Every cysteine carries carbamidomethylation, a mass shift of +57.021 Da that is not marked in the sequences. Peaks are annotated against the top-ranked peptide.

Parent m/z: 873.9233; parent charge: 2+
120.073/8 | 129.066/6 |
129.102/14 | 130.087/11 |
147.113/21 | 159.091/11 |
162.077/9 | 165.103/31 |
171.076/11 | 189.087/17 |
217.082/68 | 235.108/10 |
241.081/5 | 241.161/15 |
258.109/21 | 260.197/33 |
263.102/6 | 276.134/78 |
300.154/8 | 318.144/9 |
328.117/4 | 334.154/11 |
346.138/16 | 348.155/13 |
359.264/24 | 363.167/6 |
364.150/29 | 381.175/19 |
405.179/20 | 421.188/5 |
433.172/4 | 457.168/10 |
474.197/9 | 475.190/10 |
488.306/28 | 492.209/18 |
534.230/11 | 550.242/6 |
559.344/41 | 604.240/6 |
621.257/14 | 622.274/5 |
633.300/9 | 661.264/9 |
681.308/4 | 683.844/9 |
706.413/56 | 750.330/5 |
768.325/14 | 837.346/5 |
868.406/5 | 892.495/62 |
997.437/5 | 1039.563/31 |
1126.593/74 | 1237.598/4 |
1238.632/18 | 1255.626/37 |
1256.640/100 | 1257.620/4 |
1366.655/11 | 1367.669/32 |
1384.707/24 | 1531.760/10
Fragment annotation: 147.113 [y1 +K], 260.197 [y2 +L], 359.264 [y3 +V], 488.306 [y4 +E], 559.344 [y5 +A], 706.413 [y6 +F], 892.495 [y7 +W], 1039.563 [y8 +F], 1126.593 [y9 +S], 1255.626 [y10 +E], 217.082 [b2 +TD], 364.150 [b3 +F], 492.209 [b4 +Q], 621.257 [b5 +E], 129.102 [y1-H2O], 130.087 [y1-NH3], 1366.655 [y11-NH3], 683.844 [y11-NH3++], 346.138 [b3-H2O], 474.197 [b4-H2O], 837.346 [b7-H2O], 189.087 [a2], 235.108 [internal-SF], 258.109 [internal-QE], 263.102 [internal-DF], 276.134 [internal-FQ], 300.154 [internal-AEV], 334.154 [internal-FW], 348.155 [internal-FAE], 405.179 [internal-FQE], 421.188 [internal-SFW], 159.091 [immonium W]
Shortlist:
1. TDFQESFWFAEVLK	99%
Elemental formula: C84H115N17O24 | Calculated mass: 1745.8301 Da | Precursor mass error: +1.1 ppm | Explained intensity: 66% | Backbone bonds with an ion: 12 of 13 | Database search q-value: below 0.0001 | Source protein: alpha-1,2-Mannosidase (SMACR_03884, A0A8S8ZS51) | Observed mass: 1745.832 Da

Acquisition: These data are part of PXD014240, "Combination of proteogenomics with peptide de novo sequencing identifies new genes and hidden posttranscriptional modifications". Sample organism: Sordaria macrospora. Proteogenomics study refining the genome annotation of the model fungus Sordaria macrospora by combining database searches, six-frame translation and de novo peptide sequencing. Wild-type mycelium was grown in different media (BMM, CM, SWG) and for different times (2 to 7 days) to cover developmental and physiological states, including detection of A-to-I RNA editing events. Experimental condition: strain: R19027 (wild type); genotype: wild type; genome: PRJNA391581; material: mycelium; time: 7 days; medium: BMM liquid medium; method: trypsin digestion, pH 8. The protease here was trypsin.